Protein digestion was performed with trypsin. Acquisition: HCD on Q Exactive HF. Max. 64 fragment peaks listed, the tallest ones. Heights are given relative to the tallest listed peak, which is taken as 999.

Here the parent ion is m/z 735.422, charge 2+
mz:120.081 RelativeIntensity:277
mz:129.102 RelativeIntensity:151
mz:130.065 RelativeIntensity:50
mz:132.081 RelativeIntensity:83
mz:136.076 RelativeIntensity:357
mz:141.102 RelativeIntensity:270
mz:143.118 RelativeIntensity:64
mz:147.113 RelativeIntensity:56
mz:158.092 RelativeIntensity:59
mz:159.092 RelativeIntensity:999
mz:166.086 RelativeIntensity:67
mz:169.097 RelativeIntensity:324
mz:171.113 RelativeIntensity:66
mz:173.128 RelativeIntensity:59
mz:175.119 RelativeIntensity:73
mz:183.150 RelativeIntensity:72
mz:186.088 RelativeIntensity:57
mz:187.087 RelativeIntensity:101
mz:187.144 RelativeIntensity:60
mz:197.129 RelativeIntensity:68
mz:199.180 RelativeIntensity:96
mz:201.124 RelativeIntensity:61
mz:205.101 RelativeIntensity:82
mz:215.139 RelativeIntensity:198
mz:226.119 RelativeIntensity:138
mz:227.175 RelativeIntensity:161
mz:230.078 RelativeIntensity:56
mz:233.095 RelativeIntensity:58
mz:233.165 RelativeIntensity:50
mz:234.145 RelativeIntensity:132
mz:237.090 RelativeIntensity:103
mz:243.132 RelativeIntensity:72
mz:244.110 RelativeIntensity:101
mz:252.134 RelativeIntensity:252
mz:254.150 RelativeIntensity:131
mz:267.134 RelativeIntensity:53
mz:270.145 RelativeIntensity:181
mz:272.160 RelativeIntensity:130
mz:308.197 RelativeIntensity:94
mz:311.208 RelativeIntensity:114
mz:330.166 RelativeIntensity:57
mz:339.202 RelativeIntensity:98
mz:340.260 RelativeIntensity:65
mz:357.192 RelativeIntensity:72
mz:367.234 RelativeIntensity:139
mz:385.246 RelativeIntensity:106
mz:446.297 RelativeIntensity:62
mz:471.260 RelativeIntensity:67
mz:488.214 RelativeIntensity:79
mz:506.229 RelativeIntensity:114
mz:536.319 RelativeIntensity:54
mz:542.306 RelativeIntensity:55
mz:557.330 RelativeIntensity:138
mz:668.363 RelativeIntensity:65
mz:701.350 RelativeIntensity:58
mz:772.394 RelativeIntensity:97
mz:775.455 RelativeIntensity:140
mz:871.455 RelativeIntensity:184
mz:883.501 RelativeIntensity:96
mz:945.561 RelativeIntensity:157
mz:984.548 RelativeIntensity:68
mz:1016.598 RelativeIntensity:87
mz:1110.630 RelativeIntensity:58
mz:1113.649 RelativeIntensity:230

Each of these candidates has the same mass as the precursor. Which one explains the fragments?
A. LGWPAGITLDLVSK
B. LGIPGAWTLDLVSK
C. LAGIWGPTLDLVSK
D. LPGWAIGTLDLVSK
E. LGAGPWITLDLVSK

Answer: A
Counting the matched b and y ions gives 10 for A, 5 for B, 4 for C, 6 for D and 5 for E.

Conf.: very strong
Assignments:
129.102  y1-H2O
143.118  a2
147.113  y1
159.092  imm W
171.113  b2
226.119  int(PAG)
234.145  y2
254.150  int(GIT-H2O)
272.160  int(GIT)
330.166  int(TLD)
339.202  int(PAGI)
357.192  b3
385.246  int(GITL)
446.297  y4
557.330  y11²⁺
775.455  y7
945.561  y9
1016.598  y10
1113.649  y11